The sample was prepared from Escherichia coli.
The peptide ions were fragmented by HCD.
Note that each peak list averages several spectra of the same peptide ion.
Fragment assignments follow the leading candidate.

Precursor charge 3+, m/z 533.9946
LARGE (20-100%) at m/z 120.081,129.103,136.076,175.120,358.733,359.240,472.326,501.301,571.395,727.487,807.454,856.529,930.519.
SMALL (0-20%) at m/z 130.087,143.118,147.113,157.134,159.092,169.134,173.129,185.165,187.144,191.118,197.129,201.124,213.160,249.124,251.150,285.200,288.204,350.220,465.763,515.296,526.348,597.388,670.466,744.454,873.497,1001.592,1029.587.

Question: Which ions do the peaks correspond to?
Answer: 120.081 is imm F, 571.395 is y5, 472.326 is y4, 727.487 is y7, 359.240 is y3, 175.120 is y1, 930.519 is b8, 856.529 is y8, 185.165 is int VI-CO, 465.763 is b8++, 1029.587 is b9, 597.388 is b5, 515.296 is b9++, 288.204 is y2, 1001.592 is a9, 744.454 is b6, 873.497 is b7, 670.466 is y6, 526.348 is b4, 213.160 is int VI

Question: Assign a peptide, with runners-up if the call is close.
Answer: KRLQAFEGVVIAIR
Estimated confidence: 0.99